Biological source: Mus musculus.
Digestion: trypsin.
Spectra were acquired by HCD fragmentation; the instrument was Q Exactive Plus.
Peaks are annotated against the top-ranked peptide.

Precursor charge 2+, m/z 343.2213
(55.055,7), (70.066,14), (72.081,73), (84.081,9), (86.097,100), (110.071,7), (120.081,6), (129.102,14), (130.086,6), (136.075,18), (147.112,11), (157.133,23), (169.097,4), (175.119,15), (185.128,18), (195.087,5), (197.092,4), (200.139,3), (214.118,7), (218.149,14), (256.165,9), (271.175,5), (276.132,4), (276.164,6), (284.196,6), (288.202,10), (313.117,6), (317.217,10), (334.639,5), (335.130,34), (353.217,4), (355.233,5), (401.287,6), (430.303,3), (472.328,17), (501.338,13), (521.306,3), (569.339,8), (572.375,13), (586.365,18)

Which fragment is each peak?
86.097 is imm. L/I, 472.328 is y4, 175.119 is y1, 288.202 is y2, 256.165 is int AAL, 214.118 is b3, 401.287 is y3, 271.175 is y2-NH3

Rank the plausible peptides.
AAAALLR (confidence 90%)

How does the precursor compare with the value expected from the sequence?
Using the theoretical m/z of 343.2214, one obtains an error of -0.3 ppm.

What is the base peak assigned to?
That peak, m/z 86.097, is imm. L/I: the immonium ion of leucine or isoleucine.

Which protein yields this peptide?
Glutaredoxin-related protein 5, mitochondrial (Glrx5, Q80Y14), residues 8 to 14 (not unique: other genes encoding it, 1).

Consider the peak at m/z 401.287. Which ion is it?
m/z 401.287, ion y3, the last 3 residues (LLR), charge 1+.